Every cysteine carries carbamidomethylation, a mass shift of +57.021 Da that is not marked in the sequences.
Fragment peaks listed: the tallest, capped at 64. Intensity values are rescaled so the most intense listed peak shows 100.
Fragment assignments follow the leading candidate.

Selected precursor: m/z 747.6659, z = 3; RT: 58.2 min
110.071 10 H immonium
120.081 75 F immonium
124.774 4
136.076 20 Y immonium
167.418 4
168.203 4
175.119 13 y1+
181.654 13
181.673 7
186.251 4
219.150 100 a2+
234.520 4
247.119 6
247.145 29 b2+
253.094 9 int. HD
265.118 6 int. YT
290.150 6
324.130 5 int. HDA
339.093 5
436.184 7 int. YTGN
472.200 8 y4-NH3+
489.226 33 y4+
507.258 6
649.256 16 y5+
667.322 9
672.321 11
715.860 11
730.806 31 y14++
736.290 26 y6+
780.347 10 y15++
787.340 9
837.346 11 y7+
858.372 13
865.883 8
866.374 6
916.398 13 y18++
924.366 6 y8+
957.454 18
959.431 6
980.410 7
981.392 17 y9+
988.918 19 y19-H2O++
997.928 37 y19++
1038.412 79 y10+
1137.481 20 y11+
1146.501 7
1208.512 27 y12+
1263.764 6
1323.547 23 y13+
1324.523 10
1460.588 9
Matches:
* FVYTGNVHDAVGGSTSCPGCR [99%]
Elemental formula: C93H141N29O32S2
Calculated mass: 2239.9739 Da
Precursor mass error: +0.9 ppm
Intensity explained: 77%
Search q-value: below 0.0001
From protein: Probable pyruvate formate lyase activating protein PflA (Formate acetyltransferase activating enzyme) ([pyruvate formate-lyase] activating enzyme) (pflA, P95188)
Protein's organism: Mycobacterium tuberculosis
Observed mass: 2239.976 Da

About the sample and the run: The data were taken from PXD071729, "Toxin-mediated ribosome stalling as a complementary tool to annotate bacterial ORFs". The material is from Mycobacterium tuberculosis H37Rv. Digestion was done with trypsin. MS used: Orbitrap Eclipse.